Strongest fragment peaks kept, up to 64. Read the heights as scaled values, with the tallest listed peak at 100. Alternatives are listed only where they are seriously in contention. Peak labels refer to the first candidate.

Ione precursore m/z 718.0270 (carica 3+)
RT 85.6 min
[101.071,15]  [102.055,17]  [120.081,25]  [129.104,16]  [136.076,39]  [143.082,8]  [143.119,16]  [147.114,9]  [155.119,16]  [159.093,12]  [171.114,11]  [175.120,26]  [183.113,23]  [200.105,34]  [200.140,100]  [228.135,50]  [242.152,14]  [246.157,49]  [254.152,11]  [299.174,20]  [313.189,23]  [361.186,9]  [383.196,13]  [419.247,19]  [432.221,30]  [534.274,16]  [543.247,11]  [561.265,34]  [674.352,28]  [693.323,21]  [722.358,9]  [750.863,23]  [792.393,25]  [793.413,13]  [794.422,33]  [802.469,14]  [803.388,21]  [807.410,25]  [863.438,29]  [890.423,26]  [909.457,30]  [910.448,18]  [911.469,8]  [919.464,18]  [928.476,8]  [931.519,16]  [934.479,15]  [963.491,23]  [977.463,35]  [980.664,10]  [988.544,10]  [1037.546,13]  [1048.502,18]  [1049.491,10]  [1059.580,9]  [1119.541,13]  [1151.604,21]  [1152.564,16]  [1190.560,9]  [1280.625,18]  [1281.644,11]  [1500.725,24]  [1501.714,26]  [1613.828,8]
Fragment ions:
175.120	y(1)+ +R
246.157	y(2)+ +A
361.186	y(3)+ +D
432.221	y(4)+ +A
561.265	y(5)+ +E
674.352	y(6)+ +I
803.388	y(7)+ +E
890.423	y(8)+ +S
977.463	y(9)+ +S
1048.502	y(10)+ +A
1119.541	y(11)+ +A
1190.560	y(12)+ +A
171.114	b(2)+ +VA
863.438	b(8)+
543.247	y(5)-H2O+
143.119	a(2)+
242.152	int. VAA
254.152	int. PGV
313.189	int. VAAA
383.196	int. PGVE
102.055	immonium E
120.081	immonium F
136.076	immonium Y
ID: VAPGVEFYVAAASSEIEADAR (confidence 99%)
Calculated monoisotopic mass: 2151.0484 Da | Mass error: +5.0 ppm | Matched intensity: 38% | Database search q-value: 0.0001 | Source protein: Homoaconitase, mitochondrial (LYS4, P49367) | Location: 367-387 | Organism: Saccharomyces cerevisiae

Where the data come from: This one is from Saccharomyces cerevisiae. The proteins had been digested by trypsin. The method of fragmentation was HCD.